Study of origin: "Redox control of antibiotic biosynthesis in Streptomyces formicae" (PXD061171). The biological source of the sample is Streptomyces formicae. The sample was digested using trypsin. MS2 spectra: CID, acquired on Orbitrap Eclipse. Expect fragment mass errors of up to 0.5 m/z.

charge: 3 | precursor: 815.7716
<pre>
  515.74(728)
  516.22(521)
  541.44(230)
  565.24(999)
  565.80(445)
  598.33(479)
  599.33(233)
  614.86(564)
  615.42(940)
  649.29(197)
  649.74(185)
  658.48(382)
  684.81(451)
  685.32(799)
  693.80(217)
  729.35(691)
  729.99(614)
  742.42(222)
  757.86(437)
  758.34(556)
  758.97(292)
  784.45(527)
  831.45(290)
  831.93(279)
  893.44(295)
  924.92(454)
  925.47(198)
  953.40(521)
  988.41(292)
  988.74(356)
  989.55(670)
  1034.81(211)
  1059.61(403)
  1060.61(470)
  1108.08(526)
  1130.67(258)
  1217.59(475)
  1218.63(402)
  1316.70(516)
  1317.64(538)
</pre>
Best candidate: (tmtpro)-GTFPADHVVSAAGFWGPVIGR (confidence 0.99)
Mods: a TMTpro tag on the N-terminus; Precursor mass error: +0.2 ppm; Cleavages seen: 12 of 20; Organism: Streptomyces formicae
Peak identities:
mz,ion
541.44,y5
598.33,y6
784.45,y7
988.41,y9
1059.61,y10
1130.67,y11
565.80,y11++
1217.59,y12
1316.70,y13
893.44,b6
515.74,b7++
565.24,b8++
614.86,b9++
658.48,b10++
693.80,b11++
729.35,b12++
758.34,b13++
831.45,b14++
924.92,b15++
953.40,b16++
1108.08,b19++
649.29,b10-H2O++
599.33,y6 isotope
1218.63,y12 isotope